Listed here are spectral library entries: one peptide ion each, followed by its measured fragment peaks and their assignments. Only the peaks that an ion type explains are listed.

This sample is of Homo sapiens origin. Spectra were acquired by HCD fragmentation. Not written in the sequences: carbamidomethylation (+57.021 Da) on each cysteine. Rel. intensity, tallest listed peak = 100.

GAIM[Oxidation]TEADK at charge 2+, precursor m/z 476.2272
m_z:129.067 | I:6 | assignment:b2
m_z:129.103 | I:11 | assignment:y1-H2O
m_z:130.087 | I:6 | assignment:y1-NH3
m_z:147.113 | I:11 | assignment:y1
m_z:242.151 | I:30 | assignment:b3
m_z:261.128 | I:6 | assignment:int. IM[Oxidation]
m_z:262.140 | I:8 | assignment:y2
m_z:333.179 | I:24 | assignment:y3
m_z:380.199 | I:7 | assignment:y7-CH4SO++
m_z:403.191 | I:7 | assignment:y7-H2O++
m_z:412.199 | I:42 | assignment:y7++
m_z:444.215 | I:7 | assignment:y4-H2O
m_z:462.222 | I:10 | assignment:y4
m_z:467.225 | I:6 | assignment:prec-H2O++
m_z:563.268 | I:70 | assignment:y5
m_z:692.296 | I:10 | assignment:y6-H2O
m_z:710.305 | I:100 | assignment:y6
m_z:823.386 | I:21 | assignment:y7
Conf.: 99%

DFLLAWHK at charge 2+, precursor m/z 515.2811
m_z:110.072 | I:13 | assignment:immonium H
m_z:120.081 | I:16 | assignment:immonium F
m_z:129.103 | I:6 | assignment:y1-H2O
m_z:130.086 | I:2 | assignment:y1-NH3
m_z:147.113 | I:5 | assignment:y1
m_z:159.092 | I:3 | assignment:immonium W
m_z:199.181 | I:6 | assignment:int. LL-CO
m_z:227.175 | I:3 | assignment:int. LL
m_z:233.165 | I:4 | assignment:int. FL-CO
m_z:235.108 | I:100 | assignment:a2
m_z:261.160 | I:2 | assignment:int. FL
m_z:263.103 | I:53 | assignment:b2
m_z:266.162 | I:16 | assignment:y2-H2O
m_z:284.172 | I:28 | assignment:y2
m_z:296.151 | I:3 | assignment:int. WH-CO
m_z:324.146 | I:11 | assignment:int. WH
m_z:376.188 | I:14 | assignment:b3
m_z:384.232 | I:4 | assignment:y6++
m_z:395.183 | I:8 | assignment:int. AWH
m_z:457.768 | I:2 | assignment:y7++
m_z:470.252 | I:12 | assignment:y3
m_z:508.269 | I:7 | assignment:int. LAWH
m_z:523.278 | I:2 | assignment:y4-H2O
m_z:541.290 | I:29 | assignment:y4
m_z:654.374 | I:44 | assignment:y5
m_z:767.458 | I:30 | assignment:y6
Conf.: 99%

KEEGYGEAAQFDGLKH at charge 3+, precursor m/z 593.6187
m_z:110.072 | I:32 | assignment:immonium H
m_z:120.081 | I:35 | assignment:immonium F
m_z:136.076 | I:30 | assignment:immonium Y
m_z:156.077 | I:100 | assignment:y1
m_z:187.072 | I:21 | assignment:int. EG
m_z:200.103 | I:13 | assignment:int. AQ
m_z:227.643 | I:10 | assignment:y4++
m_z:240.135 | I:13 | assignment:b2-H2O
m_z:242.187 | I:9 | assignment:int. LK
m_z:258.109 | I:10 | assignment:int. GEA
m_z:258.146 | I:12 | assignment:b2
m_z:263.104 | I:9 | assignment:int. FD
m_z:284.173 | I:22 | assignment:y2
m_z:286.141 | I:10 | assignment:int. DGL
m_z:320.125 | I:27 | assignment:int. FDG
m_z:350.135 | I:8 | assignment:int. EGY
m_z:358.691 | I:10 | assignment:y6++
m_z:369.179 | I:7 | assignment:b3-H2O
m_z:413.715 | I:7 | assignment:y7-H2O++
m_z:414.205 | I:20 | assignment:y7-NH3++
m_z:433.208 | I:11 | assignment:int. FDGL
m_z:454.279 | I:31 | assignment:y4
m_z:569.310 | I:27 | assignment:y5
m_z:590.253 | I:7 | assignment:b5-NH3
m_z:607.277 | I:20 | assignment:b5
m_z:646.285 | I:8 | assignment:b6-H2O
m_z:664.296 | I:22 | assignment:b6
m_z:716.375 | I:52 | assignment:y6
m_z:775.323 | I:12 | assignment:b7-H2O
m_z:793.339 | I:68 | assignment:b7
m_z:826.426 | I:10 | assignment:y7-H2O
m_z:827.410 | I:26 | assignment:y7-NH3
m_z:846.360 | I:17 | assignment:b8-H2O
m_z:864.377 | I:67 | assignment:b8
m_z:915.475 | I:13 | assignment:y8
m_z:917.410 | I:7 | assignment:b9-H2O
m_z:935.414 | I:26 | assignment:b9
m_z:986.512 | I:8 | assignment:y9
m_z:1063.469 | I:11 | assignment:b10
Conf.: 99%